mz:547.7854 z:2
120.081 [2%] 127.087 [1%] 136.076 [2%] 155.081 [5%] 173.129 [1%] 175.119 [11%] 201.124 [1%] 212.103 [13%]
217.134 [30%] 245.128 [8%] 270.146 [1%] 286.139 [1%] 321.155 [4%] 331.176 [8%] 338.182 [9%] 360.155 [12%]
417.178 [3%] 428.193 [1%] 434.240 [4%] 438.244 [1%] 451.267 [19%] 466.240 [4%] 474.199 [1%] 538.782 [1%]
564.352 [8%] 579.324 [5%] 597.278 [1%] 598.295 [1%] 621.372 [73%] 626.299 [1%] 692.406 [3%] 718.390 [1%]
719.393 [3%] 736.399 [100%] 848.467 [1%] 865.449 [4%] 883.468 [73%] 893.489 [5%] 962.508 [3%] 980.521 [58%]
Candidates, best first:
1) GGPFDGILYR (prob. 99%)
Mods: none
Elemental formula: C51H75N13O14
Theoretical neutral mass: 1093.5556 Da
Precursor mass error: +0.6 ppm
Explained intensity: 91%
Backbone bonds with an ion: 8 of 9
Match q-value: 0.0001
Source protein: Uncharacterized protein LOC113497545 (LOC113497545, A0A7E5VXD0)
Organism: Trichoplusia ni
Order not fixed by the main ion series: none
Marked peaks:
120.081 [2%] [imm(F)] 127.087 [1%] [internal-GP-CO] 136.076 [2%] [imm(Y)] 155.081 [5%] [internal-GP] 173.129 [1%] [?] 175.119 [11%] [y1] 201.124 [1%] [?] 212.103 [13%] [b3]
217.134 [30%] [internal-PF-CO] 245.128 [8%] [internal-PF] 270.146 [1%] [?] 286.139 [1%] [internal-DGI] 321.155 [4%] [y2-NH3] 331.176 [8%] [?] 338.182 [9%] [y2] 360.155 [12%] [internal-PFD]
417.178 [3%] [internal-GPFD] 428.193 [1%] [?] 434.240 [4%] [y3-NH3] 438.244 [1%] [?] 451.267 [19%] [y3] 466.240 [4%] [?] 474.199 [1%] [b5] 538.782 [1%] [parent-H2O 2+]
564.352 [8%] [y4] 579.324 [5%] [?] 597.278 [1%] [?] 598.295 [1%] [?] 621.372 [73%] [y5] 626.299 [1%] [b7-H2O] 692.406 [3%] [?] 718.390 [1%] [y6-H2O]
719.393 [3%] [?] 736.399 [100%] [y6] 848.467 [1%] [?] 865.449 [4%] [?] 883.468 [73%] [y7] 893.489 [5%] [?] 962.508 [3%] [y8-H2O] 980.521 [58%] [y8]

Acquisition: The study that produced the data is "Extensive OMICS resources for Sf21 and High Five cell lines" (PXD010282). Species in the dataset: Spodoptera frugiperda and Trichoplusia ni. The sample: strain: High Five; material: cells; extract: tryptic peptides, high pH reversed-phase prefractionated; method: MaxQuant Andromeda peak list, HCD FTMS. Digestion of the proteins employed trypsin. Note that fragments of known charge are reported as if singly charged.